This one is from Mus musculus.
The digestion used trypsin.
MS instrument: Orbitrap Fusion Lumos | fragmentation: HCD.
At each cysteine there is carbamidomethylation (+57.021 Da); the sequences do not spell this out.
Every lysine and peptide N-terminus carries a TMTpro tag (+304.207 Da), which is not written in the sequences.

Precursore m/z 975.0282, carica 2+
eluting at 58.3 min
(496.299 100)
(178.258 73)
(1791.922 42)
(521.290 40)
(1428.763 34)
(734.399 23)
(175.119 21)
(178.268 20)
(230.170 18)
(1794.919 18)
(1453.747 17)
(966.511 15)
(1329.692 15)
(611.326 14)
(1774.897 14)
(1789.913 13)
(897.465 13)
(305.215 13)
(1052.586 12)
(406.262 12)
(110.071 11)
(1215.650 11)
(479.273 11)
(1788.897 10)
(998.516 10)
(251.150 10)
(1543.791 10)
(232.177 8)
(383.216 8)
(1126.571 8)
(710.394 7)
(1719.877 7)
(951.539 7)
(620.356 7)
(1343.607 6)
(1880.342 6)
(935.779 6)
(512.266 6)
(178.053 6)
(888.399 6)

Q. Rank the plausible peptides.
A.
#1 TDVNYTQLVDLHAR (confidence 0.99)

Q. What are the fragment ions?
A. imm. H at 110.071; y1+ at 175.119; int(LH) at 251.150; tag ion at 305.215; y3+ at 383.216; b1+ at 406.262; y4-NH3+ at 479.273; y4+ at 496.299; b2+ at 521.290; y5+ at 611.326; b3+ at 620.356; y6+ at 710.394; b4+ at 734.399; b5+ at 897.465; y8+ at 951.539; prec-NH3++ at 966.511; b6+ at 998.516; y9+ at 1052.586; b7+ at 1126.571; y10+ at 1215.650; y11+ at 1329.692; y12+ at 1428.763; b10+ at 1453.747; y13+ at 1543.791

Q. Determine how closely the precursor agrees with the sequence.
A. With a calculated m/z of 975.0242, the error comes to +4.1 ppm.

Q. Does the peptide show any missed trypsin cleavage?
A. No missed cleavages.